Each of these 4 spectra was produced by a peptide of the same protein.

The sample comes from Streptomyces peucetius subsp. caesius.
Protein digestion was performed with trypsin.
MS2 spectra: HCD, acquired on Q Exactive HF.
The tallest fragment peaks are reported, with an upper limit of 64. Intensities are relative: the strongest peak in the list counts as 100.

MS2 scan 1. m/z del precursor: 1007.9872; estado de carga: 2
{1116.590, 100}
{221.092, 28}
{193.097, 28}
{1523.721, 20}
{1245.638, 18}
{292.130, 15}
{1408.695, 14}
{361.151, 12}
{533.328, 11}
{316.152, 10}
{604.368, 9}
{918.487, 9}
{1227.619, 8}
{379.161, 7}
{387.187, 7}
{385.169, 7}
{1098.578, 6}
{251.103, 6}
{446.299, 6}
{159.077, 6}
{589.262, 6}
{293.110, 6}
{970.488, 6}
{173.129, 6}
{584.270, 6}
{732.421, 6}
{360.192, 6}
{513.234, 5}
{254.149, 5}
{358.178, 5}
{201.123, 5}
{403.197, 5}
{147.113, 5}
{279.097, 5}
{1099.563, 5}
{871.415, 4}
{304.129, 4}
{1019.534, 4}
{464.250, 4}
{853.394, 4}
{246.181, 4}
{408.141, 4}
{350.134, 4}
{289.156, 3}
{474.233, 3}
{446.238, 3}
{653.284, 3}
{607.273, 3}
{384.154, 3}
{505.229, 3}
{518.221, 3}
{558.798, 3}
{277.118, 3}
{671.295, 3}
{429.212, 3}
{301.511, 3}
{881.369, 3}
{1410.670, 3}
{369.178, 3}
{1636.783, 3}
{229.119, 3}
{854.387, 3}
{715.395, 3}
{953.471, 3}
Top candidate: GYASLDYEPTGEQASSLVK
How sure: confident
Fragment ions: [(147.113, "y1"), (159.077, "internal AS"), (173.129, "internal SL-28"), (193.097, "a2"), (201.123, "internal SL"), (221.092, "b2"), (229.119, "internal LD"), (246.181, "y2"), (251.103, "internal DY-28"), (279.097, "internal DY"), (292.130, "b3"), (316.152, "internal SLD"), (361.151, "b4-18"), (379.161, "b4"), (385.169, "internal EPTG"), (387.187, "internal ASLD"), (408.141, "internal DYE"), (446.299, "y4"), (474.233, "b5-18"), (513.234, "internal PTGEQ"), (533.328, "y5"), (558.798, "y11^2"), (584.270, "internal PTGEQA"), (589.262, "b6-18"), (604.368, "y6"), (607.273, "b6"), (715.395, "y7-17"), (732.421, "y7"), (881.369, "b8-18"), (918.487, "y9"), (1019.534, "y10"), (1098.578, "y11-18"), (1099.563, "y11-17"), (1116.590, "y11"), (1227.619, "y12-18"), (1245.638, "y12"), (1408.695, "y13"), (1523.721, "y14")]

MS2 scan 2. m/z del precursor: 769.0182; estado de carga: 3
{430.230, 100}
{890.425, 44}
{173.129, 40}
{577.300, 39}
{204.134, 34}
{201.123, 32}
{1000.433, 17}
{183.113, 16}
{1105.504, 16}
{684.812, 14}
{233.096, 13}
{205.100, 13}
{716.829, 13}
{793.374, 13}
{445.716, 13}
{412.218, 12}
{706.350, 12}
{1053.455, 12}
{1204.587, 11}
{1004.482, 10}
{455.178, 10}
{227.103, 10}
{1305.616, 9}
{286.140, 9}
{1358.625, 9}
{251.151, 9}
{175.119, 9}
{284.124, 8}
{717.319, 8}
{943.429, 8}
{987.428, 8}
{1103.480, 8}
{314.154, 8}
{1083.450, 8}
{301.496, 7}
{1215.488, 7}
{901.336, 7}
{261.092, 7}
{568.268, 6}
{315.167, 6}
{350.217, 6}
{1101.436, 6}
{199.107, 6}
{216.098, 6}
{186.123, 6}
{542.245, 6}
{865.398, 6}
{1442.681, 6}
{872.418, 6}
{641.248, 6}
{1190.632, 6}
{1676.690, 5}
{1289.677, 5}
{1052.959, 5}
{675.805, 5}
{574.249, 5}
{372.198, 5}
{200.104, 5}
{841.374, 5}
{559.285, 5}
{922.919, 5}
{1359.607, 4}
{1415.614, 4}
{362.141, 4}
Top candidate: VTMEDGTEHTVTNPSEFPEGK
How sure: confident
Fragment ions: [(173.129, "a2"), (183.113, "b2-18"), (186.123, "y2-18"), (199.107, "internal PE-28"), (201.123, "b2"), (204.134, "y2"), (205.100, "internal TM-28"), (216.098, "internal TN"), (227.103, "internal PE"), (233.096, "internal TM"), (261.092, "internal ME"), (284.124, "internal PEG"), (314.154, "b3-18"), (315.167, "y3-18"), (412.218, "y4-18"), (430.230, "y4"), (445.716, "y8^2"), (559.285, "y5-18"), (577.300, "y5"), (706.350, "y6"), (793.374, "y7"), (865.398, "y16^2"), (872.418, "y8-18"), (890.425, "y8"), (922.919, "y17^2"), (987.428, "y18^2"), (1004.482, "y9"), (1052.959, "y19^2"), (1053.455, "y19^2 iso1"), (1083.450, "b10-18"), (1101.436, "b10"), (1103.480, "y20^2"), (1105.504, "y10"), (1204.587, "y11"), (1305.616, "y12"), (1415.614, "b13"), (1442.681, "y13")]

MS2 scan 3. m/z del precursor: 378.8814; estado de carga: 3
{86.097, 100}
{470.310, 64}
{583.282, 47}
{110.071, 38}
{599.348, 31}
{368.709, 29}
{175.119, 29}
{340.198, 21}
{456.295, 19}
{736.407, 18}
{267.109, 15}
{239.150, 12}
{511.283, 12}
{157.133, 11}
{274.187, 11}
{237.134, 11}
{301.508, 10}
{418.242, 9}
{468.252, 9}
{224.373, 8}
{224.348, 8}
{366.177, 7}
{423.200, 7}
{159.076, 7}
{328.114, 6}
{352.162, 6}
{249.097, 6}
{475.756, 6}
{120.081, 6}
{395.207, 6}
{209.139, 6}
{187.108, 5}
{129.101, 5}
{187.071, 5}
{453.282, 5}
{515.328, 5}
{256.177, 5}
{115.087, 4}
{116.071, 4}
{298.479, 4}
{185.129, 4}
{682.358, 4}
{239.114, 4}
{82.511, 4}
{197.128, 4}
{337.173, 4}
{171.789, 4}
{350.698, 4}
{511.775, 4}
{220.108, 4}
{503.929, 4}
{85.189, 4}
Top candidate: IADVHEPVVR
How sure: confident
Fragment ions: [(86.097, "L/I immonium"), (110.071, "H immonium"), (157.133, "a2"), (159.076, "internal AD-28"), (175.119, "y1"), (185.129, "b2"), (187.071, "internal AD"), (197.128, "internal PV"), (209.139, "internal VH-28"), (237.134, "internal VH"), (239.114, "internal HE-28"), (249.097, "internal HE-18"), (256.177, "y2-18"), (267.109, "internal HE"), (274.187, "y2"), (352.162, "internal DVH"), (366.177, "internal VHE"), (368.709, "y6^2"), (418.242, "y7^2"), (423.200, "internal ADVH"), (453.282, "y4-17"), (470.310, "y4"), (475.756, "y8^2"), (511.283, "y9^2"), (599.348, "y5"), (736.407, "y6")]

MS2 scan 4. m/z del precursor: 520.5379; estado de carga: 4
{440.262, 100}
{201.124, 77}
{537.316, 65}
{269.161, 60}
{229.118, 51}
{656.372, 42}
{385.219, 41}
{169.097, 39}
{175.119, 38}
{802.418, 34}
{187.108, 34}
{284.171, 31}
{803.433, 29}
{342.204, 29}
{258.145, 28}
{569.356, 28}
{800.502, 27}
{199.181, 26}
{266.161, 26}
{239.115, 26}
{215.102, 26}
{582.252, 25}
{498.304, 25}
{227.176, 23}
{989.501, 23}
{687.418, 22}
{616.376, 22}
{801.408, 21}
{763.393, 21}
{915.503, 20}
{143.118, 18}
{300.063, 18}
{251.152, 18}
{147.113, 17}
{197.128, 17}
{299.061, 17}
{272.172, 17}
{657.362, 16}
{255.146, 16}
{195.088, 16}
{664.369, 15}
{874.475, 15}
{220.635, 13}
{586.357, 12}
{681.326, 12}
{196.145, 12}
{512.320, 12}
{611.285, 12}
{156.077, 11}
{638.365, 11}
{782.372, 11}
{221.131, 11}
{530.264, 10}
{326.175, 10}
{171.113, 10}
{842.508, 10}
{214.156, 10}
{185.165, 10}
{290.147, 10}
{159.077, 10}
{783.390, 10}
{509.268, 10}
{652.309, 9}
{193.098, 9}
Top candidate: VDILLHGDKVDAFSAITHK
How sure: confident
Fragment ions: [(147.113, "y1"), (187.108, "a2"), (215.102, "b2"), (266.161, "y2-18"), (284.171, "y2"), (342.204, "internal DIL"), (385.219, "y3"), (498.304, "y4"), (509.268, "y14^3"), (638.365, "y6-18"), (656.372, "y6"), (763.393, "y14^2"), (803.433, "y7"), (874.475, "y8"), (989.501, "y9")]

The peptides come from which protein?
Elongation factor 4 (lepA, A0ABY6I518).

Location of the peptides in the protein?
VTMEDGTEHTVTNPSEFPEGK (393-413), IADVHEPVVR (414-423), GYASLDYEPTGEQASSLVK (483-501), VDILLHGDKVDAFSAITHK (502-520).

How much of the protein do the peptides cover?
69 of 621 residues, which is 11%.